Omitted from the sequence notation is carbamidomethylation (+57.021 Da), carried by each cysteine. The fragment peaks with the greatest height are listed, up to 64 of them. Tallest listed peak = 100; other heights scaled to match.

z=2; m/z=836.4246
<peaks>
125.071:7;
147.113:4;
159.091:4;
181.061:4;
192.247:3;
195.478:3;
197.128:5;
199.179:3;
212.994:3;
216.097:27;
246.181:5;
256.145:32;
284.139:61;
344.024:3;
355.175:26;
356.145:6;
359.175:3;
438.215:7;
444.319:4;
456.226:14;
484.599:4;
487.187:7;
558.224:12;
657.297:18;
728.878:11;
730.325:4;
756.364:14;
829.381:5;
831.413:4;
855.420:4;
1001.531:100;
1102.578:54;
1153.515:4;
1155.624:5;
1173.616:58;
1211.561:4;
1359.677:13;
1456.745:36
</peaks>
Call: SQPWATPEEMAVVVK, probability 0.99
Modified residues: none; Calculated monoisotopic mass: 1670.8338 Da; Error: +0.5 ppm; Share of listed intensity explained: 79%; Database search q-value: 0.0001; Species: Trichoplusia ni
Peak assignments:
147.11: y1
159.09: W immonium
216.10: b2
246.18: y2
256.15: internal PW-CO
284.14: internal PW
355.18: internal PWA
356.15: internal PEE
444.32: y4
456.23: internal PWAT
487.19: internal PEEM
558.22: internal PEEMA
728.88: y13++
1001.53: y9
1102.58: y10
1173.62: y11
1456.75: y13

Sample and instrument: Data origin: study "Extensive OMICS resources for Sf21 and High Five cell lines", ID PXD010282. The study's record names Spodoptera frugiperda and Trichoplusia ni. Sample details: strain: High Five; material: cells; extract: tryptic peptides, high pH reversed-phase prefractionated; method: MaxQuant Andromeda peak list, HCD FTMS. Cleaved with trypsin. The software merged each recognised isotope cluster into one peak at charge 1.